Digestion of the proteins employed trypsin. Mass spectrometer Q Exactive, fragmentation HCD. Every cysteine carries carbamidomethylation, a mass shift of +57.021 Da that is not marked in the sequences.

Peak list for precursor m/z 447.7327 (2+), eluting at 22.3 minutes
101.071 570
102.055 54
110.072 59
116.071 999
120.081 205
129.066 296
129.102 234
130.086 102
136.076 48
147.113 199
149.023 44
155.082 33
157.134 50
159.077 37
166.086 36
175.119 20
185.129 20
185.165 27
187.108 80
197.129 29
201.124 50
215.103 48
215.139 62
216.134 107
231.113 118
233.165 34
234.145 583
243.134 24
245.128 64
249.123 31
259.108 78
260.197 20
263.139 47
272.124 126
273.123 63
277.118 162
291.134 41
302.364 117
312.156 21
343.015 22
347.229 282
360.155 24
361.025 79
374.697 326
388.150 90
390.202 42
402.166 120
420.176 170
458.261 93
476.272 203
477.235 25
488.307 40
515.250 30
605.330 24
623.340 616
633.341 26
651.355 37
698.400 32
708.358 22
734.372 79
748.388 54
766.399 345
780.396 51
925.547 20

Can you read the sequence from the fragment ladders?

Precursor m/z 447.7327 at 2+ works out to 893.451 Da neutral mass.

Series: y; read from: C-terminus; start: water plus a proton (19.018):
y1 147.113: +128.095 = K
y2 234.145: +87.032 = S
y3 347.229: +113.084 = L/I
y4 476.272: +129.043 = E
y5 623.340: +147.068 = F
y6 766.399: +143.059 = E(+14.02)
Delta mass, final y ion to intact peptide (MH+): 128.06 = a gap that fits Q, or A + G (order open)

b series from the N-terminal end, starting value H+ (1.007):
b ion 129.066: +128.059 = a gap that fits Q, or A + G (order open)
b ion 272.124: +143.058 = E(+14.02)

So far the sequence reads (128.059 Da)E(me)FELSK, with masses in place of the unread parts. Each L may be isoleucine.

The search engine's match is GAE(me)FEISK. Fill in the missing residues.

128.059 = GA (calculated 128.059)
Whole peptide: calculated 893.449 Da, measured 893.451.

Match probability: 0.90
Interpreted peaks:
mz,ion
101.071,a2+
102.055,imm(E)
120.081,imm(F)
129.066,b2+
129.102,y1-H2O+
130.086,y1-NH3+
147.113,y1+
187.108,internal AE(me)-CO
201.124,internal IS
215.103,internal AE(me)
215.139,internal EI-CO
216.134,y2-H2O+
234.145,y2+
243.134,internal EI
249.123,internal FE-CO
259.108,internal FE-H2O
263.139,internal E(me)F-CO
272.124,b3+
273.123,internal E(me)F-H2O
277.118,internal FE
291.134,internal E(me)F
347.229,y3+
374.697,y6-H2O++
390.202,internal FEI
402.166,internal E(me)FE-H2O
420.176,internal E(me)FE
458.261,y4-H2O+
476.272,y4+
477.235,internal FEIS
605.330,y5-H2O+
623.340,y5+
748.388,y6-H2O+
766.399,y6+